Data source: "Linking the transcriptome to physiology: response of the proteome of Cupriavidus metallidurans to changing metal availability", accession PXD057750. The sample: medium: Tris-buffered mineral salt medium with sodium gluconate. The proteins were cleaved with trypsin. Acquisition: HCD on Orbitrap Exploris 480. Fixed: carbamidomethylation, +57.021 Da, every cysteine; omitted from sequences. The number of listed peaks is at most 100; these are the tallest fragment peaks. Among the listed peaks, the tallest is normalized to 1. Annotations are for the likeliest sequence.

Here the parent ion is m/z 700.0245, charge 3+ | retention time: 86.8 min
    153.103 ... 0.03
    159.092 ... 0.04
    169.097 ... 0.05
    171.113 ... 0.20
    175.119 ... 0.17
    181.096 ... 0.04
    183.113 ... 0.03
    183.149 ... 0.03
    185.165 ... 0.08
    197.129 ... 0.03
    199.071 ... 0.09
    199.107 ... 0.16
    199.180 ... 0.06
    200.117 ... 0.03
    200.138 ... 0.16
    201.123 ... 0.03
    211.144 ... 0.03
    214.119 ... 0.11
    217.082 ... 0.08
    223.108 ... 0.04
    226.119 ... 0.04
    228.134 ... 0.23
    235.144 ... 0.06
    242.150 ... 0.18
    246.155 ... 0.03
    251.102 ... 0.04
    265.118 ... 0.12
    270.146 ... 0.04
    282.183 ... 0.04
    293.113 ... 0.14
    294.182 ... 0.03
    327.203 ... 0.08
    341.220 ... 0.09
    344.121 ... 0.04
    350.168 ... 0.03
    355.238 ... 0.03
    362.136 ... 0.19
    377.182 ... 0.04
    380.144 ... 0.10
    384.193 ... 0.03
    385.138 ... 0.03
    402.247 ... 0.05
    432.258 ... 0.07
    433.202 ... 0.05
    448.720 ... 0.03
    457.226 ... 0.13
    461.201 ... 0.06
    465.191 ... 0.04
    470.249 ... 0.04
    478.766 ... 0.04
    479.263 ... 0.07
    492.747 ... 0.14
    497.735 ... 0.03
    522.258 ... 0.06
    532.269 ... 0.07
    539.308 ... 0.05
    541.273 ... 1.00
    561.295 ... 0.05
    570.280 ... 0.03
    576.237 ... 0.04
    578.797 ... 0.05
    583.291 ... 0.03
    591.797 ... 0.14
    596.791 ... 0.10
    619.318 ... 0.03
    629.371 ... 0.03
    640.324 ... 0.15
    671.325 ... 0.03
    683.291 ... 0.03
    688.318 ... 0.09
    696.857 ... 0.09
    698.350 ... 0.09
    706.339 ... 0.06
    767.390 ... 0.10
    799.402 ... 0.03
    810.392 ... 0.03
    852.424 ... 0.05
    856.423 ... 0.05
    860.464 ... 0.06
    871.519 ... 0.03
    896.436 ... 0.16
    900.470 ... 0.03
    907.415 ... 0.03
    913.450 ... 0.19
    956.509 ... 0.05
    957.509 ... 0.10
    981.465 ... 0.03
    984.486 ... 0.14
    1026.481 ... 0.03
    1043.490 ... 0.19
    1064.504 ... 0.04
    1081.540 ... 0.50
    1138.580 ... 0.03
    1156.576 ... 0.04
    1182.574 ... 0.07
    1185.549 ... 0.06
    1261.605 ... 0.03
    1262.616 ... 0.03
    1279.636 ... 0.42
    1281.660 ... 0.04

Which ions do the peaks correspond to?
175.119 y1+ +R, 432.258 y4+ +SGL, 561.295 y5+ +E, 698.350 y6+ +H, 799.402 y7+ +T, 856.423 y8+ +G, 913.450 y9+ +G, 457.226 y9++, 984.486 y10+ +A, 492.747 y10++, 1081.540 y11+ +P, 541.273 y11++, 1182.574 y12+ +T, 591.797 y12++, 1279.636 y13+ +P, 640.324 y13++, 696.857 y14++ +I, 217.082 b2+ +ES, 380.144 b3+ +Y, 706.339 b6+ +VNL, 896.436 y9-NH3+, 448.720 y9-NH3++, 1064.504 y11-NH3+, 532.269 y11-H2O++, 583.291 y12-NH3++, 1261.605 y13-H2O+, 1262.616 y13-NH3+, 199.071 b2-H2O+, 362.136 b3-H2O+, 461.201 b4-H2O+, 576.237 b5-NH3+, 688.318 b6-H2O+, 1281.660 b13-H2O+, 169.097 internal PA, 171.113 internal GL, 181.096 internal PT-H2O, 183.149 internal IP-CO, 199.107 internal PT, 200.138 internal NL-CO, 211.144 internal IP, 214.119 internal VN, 223.108 internal SY-CO, 226.119 internal PAG, 228.134 internal NL, 251.102 internal SY, 270.146 internal TPA, 327.203 internal VNL, 341.220 internal NLI, 350.168 internal SYV, 377.182 internal YVN

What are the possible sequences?
1. ESYVNLIPTPAGGTHESGLR 99%